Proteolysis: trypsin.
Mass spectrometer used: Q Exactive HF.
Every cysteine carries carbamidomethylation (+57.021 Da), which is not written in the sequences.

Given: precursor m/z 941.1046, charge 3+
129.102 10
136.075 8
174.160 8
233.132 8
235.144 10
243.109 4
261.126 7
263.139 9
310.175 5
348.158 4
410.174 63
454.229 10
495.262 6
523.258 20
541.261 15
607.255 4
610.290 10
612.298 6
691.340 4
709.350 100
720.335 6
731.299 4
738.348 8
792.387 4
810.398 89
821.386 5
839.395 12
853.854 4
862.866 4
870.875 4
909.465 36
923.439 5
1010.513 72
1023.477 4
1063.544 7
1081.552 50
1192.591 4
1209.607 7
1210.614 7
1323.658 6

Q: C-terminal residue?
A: K = lysine.

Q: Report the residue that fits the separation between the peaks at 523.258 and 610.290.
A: For a gap of 87.032, the match is serine (S), with residue mass 87.032.

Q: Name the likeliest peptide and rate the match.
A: YVM[+15.9949]ISQTTTNDNNNQATVTPASGSYK
Confidence in the match: 0.99

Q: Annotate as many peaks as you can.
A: 129.102 = y1-H2O; 136.075 = Y immonium; 233.132 = int M[+15.9949]I-CO; 235.144 = a2; 243.109 = int NQ; 261.126 = int M[+15.9949]I; 263.139 = b2; 310.175 = y2; 348.158 = int M[+15.9949]IS; 410.174 = b3; 454.229 = y4; 495.262 = a4; 523.258 = b4; 541.261 = y5; 610.290 = b5; 612.298 = y6; 691.340 = y7-H2O; 709.350 = y7; 720.335 = b6-H2O; 738.348 = b6; 792.387 = y8-H2O; 810.398 = y8; 821.386 = b7-H2O; 839.395 = b7; 909.465 = y9; 1010.513 = y10; 1023.477 = b9-H2O; 1063.544 = y11-H2O; 1081.552 = y11; 1192.591 = y12-NH3; 1209.607 = y12; 1210.614 = y12+i; 1323.658 = y13

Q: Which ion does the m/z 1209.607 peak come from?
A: m/z 1209.607 is identified as y12, representing the last 12 residues (QATVTPASGSYK), charge 1+.